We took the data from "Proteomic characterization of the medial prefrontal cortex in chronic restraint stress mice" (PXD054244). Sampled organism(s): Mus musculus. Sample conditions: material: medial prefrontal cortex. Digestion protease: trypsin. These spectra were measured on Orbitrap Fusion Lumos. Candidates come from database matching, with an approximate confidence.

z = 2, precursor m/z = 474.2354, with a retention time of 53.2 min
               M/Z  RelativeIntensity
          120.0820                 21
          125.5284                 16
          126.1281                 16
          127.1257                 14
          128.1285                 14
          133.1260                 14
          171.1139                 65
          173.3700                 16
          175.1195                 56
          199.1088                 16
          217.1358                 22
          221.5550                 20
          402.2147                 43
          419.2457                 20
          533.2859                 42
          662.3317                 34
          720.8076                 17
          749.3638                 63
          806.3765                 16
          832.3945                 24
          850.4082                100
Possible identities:
* PTSENPFR (near certain)
Modified residues: none
Formula: C41H62N12O14
Monoisotopic mass: 946.4508 Da
Mass error: +5.7 ppm
Bond coverage: 6 of 7
Protein match: Guanine nucleotide-binding protein G(I)/G(S)/G(O) subunit gamma-3 (Gng3, P63216)
Position in protein: 59-66
Organism: Mus musculus
Neutral mass: 946.456 Da
Specificity: one end was not made by the enzyme
Order not shown by the fragments: P6-F7
Fragment matches:
m/z 175.1195: y1
m/z 419.2457: y3
m/z 533.2859: y4
m/z 662.3317: y5
m/z 749.3638: y6
m/z 850.4082: y7
m/z 199.1088: b2
m/z 402.2147: y3-NH3
m/z 832.3945: y7-H2O
m/z 171.1139: a2
m/z 120.0820: F immonium